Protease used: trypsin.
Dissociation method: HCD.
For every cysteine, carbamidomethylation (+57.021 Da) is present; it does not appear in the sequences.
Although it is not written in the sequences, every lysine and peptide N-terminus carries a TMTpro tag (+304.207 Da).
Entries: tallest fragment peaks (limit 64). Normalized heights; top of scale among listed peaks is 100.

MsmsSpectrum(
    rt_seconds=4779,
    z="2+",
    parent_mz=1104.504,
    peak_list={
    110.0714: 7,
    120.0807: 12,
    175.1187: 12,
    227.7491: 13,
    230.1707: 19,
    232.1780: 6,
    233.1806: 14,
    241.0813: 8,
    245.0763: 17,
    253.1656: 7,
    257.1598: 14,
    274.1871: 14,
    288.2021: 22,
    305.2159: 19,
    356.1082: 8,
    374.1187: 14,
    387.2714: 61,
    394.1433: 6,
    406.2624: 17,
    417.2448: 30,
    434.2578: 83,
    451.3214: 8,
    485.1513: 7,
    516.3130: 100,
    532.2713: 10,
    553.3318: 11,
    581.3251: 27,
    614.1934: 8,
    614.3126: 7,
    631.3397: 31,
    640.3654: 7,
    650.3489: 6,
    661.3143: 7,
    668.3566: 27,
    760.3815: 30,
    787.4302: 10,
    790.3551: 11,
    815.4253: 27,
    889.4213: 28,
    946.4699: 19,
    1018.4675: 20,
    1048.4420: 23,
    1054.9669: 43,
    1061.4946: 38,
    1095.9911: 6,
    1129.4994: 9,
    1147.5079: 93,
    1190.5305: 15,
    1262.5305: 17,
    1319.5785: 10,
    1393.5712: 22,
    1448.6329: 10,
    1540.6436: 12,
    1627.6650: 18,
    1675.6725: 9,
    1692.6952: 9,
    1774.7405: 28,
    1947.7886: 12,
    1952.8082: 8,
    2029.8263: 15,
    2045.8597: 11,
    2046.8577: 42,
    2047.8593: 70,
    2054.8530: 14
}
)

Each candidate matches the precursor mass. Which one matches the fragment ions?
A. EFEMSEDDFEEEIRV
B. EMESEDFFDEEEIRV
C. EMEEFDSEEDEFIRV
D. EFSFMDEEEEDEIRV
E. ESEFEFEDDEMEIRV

Which one? D, EFSFMDEEEEDEIRV. b and y ions matched to peaks: 8 for A, 8 for B, 4 for C, 23 for D and 6 for E.

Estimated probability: 99%
Assigned peaks:
  516.3130 y4
  1147.5079 y9
  434.2578 b1
  387.2714 y3
  1061.4946 b6
  631.3397 y5
  760.3815 y6
  889.4213 y7
  1774.7405 y14
  581.3251 b2
  815.4253 b4
  668.3566 b3
  1393.5712 y11
  1018.4675 y8
  305.2159 whole tag
  946.4699 b5
  1627.6650 y13
  1262.5305 y10
  245.0763 int. DE
  406.2624 a1
  1190.5305 b7
  274.1871 y2
  374.1187 int. DEE
  257.1598 y2-NH3
  1540.6436 y12
  120.0807 imm(F)
  553.3318 a2
  1319.5785 b8
  1448.6329 b9
  787.4302 a4
  1692.6952 b11
  1129.4994 y9-H2O
  356.1082 int. DEE-H2O
  640.3654 a3
  614.3126 y5-NH3
  650.3489 b3-H2O
  394.1433 int. FMD
  1095.9911 p-NH3 2+